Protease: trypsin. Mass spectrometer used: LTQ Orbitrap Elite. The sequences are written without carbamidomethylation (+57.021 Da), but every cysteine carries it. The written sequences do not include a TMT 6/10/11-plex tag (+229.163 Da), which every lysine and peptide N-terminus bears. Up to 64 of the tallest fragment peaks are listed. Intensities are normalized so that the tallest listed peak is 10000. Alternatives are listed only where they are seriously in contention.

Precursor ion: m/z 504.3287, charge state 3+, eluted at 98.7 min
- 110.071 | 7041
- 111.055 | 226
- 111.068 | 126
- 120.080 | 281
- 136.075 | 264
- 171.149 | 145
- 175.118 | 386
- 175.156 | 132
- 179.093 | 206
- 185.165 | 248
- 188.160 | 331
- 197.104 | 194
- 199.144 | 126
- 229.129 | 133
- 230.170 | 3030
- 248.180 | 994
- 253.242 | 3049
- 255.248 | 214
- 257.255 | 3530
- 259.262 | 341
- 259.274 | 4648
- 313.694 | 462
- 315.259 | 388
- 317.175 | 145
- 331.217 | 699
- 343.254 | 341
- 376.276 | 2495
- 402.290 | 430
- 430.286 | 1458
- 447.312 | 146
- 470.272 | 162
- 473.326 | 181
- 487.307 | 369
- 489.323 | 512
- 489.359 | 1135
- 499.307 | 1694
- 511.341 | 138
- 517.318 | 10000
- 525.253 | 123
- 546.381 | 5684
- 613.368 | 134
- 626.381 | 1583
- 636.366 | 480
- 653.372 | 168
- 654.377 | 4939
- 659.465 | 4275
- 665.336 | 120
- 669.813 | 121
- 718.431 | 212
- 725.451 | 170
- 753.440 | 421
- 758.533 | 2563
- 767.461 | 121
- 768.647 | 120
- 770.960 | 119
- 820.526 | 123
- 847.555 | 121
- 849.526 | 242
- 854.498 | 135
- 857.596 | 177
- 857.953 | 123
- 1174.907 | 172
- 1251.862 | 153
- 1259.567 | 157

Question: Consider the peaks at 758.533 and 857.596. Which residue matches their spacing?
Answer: They sit 99.063 apart, and that matches valine (V) (residue mass 99.068).

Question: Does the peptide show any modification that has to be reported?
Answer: Negative.

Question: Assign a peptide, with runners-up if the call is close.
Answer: TVSHVVIGLK
Match confidence: very high, 99%
Could also be: none in contention

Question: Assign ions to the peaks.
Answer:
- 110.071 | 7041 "imm H"
- 111.055 | 226 "?"
- 111.068 | 126 "?"
- 120.080 | 281 "?"
- 136.075 | 264 "?"
- 171.149 | 145 "int VV-CO"
- 175.118 | 386 "?"
- 175.156 | 132 "?"
- 179.093 | 206 "?"
- 185.165 | 248 "?"
- 188.160 | 331 "?"
- 197.104 | 194 "?"
- 199.144 | 126 "int VV"
- 229.129 | 133 "?"
- 230.170 | 3030 "tag ion"
- 248.180 | 994 "?"
- 253.242 | 3049 "?"
- 255.248 | 214 "?"
- 257.255 | 3530 "?"
- 259.262 | 341 "?"
- 259.274 | 4648 "?"
- 313.694 | 462 "?"
- 315.259 | 388 "?"
- 317.175 | 145 "?"
- 331.217 | 699 "b1"
- 343.254 | 341 "?"
- 376.276 | 2495 "y1"
- 402.290 | 430 "a2"
- 430.286 | 1458 "b2"
- 447.312 | 146 "?"
- 470.272 | 162 "?"
- 473.326 | 181 "?"
- 487.307 | 369 "?"
- 489.323 | 512 "a3"
- 489.359 | 1135 "y2"
- 499.307 | 1694 "b3-H2O"
- 511.341 | 138 "?"
- 517.318 | 10000 "b3"
- 525.253 | 123 "?"
- 546.381 | 5684 "y3"
- 613.368 | 134 "?"
- 626.381 | 1583 "a4"
- 636.366 | 480 "b4-H2O"
- 653.372 | 168 "?"
- 654.377 | 4939 "b4"
- 659.465 | 4275 "y4"
- 665.336 | 120 "?"
- 669.813 | 121 "?"
- 718.431 | 212 "?"
- 725.451 | 170 "a5"
- 753.440 | 421 "b5"
- 758.533 | 2563 "y5"
- 767.461 | 121 "?"
- 768.647 | 120 "?"
- 770.960 | 119 "?"
- 820.526 | 123 "?"
- 847.555 | 121 "?"
- 849.526 | 242 "?"
- 854.498 | 135 "?"
- 857.596 | 177 "y6"
- 857.953 | 123 "?"
- 1174.907 | 172 "?"
- 1251.862 | 153 "?"
- 1259.567 | 157 "?"

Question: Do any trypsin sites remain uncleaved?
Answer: None.

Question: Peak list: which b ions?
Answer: b1, b2, b3, b4 and b5.